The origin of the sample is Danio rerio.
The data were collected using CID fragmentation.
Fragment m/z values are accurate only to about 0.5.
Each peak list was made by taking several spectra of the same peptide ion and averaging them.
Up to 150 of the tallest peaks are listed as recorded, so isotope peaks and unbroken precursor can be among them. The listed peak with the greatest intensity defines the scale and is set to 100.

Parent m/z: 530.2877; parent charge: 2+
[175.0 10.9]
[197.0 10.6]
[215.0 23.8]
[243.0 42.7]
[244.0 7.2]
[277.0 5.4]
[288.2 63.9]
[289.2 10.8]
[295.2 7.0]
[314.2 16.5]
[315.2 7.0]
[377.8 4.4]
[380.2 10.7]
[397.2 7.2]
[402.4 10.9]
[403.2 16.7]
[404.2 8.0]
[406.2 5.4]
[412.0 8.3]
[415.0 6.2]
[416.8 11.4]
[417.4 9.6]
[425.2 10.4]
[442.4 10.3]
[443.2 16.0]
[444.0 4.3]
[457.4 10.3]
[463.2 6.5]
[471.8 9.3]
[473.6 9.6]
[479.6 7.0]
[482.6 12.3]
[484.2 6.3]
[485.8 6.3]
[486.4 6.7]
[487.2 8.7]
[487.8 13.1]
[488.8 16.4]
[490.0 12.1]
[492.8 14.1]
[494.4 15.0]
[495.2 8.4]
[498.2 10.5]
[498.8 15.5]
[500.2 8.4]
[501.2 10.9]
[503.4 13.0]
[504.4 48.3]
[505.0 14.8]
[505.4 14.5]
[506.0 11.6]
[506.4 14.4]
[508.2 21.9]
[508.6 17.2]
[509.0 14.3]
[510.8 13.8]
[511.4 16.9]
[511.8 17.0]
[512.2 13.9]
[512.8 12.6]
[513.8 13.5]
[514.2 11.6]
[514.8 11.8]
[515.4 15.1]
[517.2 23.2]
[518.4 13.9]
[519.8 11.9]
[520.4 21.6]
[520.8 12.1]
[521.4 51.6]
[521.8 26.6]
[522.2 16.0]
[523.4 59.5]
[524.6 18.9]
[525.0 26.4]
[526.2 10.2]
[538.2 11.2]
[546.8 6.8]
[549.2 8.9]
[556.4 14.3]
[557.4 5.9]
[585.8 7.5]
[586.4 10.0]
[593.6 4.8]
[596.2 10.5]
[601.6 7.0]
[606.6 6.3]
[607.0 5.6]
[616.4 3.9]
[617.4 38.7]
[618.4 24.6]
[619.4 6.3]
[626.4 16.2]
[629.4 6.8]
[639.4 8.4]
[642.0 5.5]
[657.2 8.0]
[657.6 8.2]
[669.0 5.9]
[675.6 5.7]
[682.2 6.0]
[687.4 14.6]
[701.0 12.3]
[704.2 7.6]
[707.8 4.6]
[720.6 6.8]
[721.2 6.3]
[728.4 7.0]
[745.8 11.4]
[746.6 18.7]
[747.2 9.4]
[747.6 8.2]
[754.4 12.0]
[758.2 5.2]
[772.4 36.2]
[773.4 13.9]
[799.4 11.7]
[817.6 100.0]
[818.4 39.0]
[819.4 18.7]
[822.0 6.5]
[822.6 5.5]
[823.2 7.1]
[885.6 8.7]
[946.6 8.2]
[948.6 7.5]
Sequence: LEAELTDIR, 0.99
Molecular formula: C45H78N12O17; Calculated mass: 1058.5608 Da; Bonds covered: 8 of 8
Fragment annotation:
* 175.0 = y1
* 243.0 = b2
* 288.2 = y2
* 314.2 = b3
* 403.2 = y3
* 425.2 = b4-H2O
* 443.2 = b4
* 486.4 = y4-H2O
* 504.4 = y4
* 521.4 = parent-H2O²⁺
* 556.4 = b5
* 557.4 = b5 M+1
* 617.4 = y5
* 629.4 = a6
* 639.4 = b6-H2O
* 728.4 = y6-H2O
* 746.6 = y6
* 754.4 = b7-H2O
* 772.4 = b7
* 773.4 = b7 M+1
* 817.6 = y7
* 818.4 = y7 M+1
* 885.6 = b8
* 946.6 = y8